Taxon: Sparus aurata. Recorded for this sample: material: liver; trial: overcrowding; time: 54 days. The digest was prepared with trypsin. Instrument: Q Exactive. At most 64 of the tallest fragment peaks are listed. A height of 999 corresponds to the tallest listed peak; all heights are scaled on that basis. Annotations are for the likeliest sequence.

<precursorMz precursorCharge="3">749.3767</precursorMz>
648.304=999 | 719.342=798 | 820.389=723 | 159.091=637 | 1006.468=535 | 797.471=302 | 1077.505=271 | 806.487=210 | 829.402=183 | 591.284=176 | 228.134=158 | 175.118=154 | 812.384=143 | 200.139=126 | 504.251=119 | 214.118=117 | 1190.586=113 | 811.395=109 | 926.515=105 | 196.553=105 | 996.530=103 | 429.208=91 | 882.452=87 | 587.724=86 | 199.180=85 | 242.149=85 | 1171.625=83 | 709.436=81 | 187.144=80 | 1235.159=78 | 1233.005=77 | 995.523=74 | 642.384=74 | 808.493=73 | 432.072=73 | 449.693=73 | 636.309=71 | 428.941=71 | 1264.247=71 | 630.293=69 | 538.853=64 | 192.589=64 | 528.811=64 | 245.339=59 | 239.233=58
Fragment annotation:
175.118	y_1
504.251	y_4
591.284	y_5
648.304	y_6
719.342	y_7
820.389	y_8
1006.468	y_9
1077.505	y_10
1190.586	y_11
214.118	b_2
829.402	b_8
630.293	y_6-H2O
811.395	b_8-H2O
812.384	b_8-NH3
200.139	int. NL-CO
228.134	int. NL
242.149	int. QL
429.208	int. NSNL
159.091	immonium W
Candidates:
* VNSNLETAVQLAWTAGSNNTR (99%)
Modified residues: none | Molecular formula: C94H152N30O34 | Calculated monoisotopic mass: 2245.1087 Da | Mass error: -0.2 ppm | Matched intensity: 70% | Cleavages seen: 11 of 20 | Protein: Non-selective voltage-gated ion channel VDAC3 (vdac3, A0A671YLA6) | Protein positions: 239-259 | Protein's organism: Sparus aurata | Observed mass: 2245.108 Da